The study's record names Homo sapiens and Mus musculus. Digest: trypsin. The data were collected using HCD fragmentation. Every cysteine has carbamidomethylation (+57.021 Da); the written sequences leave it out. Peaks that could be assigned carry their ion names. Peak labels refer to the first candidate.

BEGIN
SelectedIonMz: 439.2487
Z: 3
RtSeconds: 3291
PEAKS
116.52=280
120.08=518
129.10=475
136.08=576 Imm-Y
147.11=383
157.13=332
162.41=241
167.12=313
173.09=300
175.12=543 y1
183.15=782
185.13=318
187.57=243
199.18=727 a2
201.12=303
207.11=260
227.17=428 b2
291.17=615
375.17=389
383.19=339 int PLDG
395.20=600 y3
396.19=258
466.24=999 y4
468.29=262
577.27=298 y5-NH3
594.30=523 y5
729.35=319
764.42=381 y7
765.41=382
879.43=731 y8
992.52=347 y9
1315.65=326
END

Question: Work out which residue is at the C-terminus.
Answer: R (arginine).

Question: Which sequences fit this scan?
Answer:
1) ILPLDGLQAGYR	0.99

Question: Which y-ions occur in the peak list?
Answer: y1, y3, y4, y5, y7, y8 and y9.

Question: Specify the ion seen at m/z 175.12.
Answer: The ion y1 accounts for m/z 175.12: the last residue (R), charge 1+.

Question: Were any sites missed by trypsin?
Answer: The peptide contains none.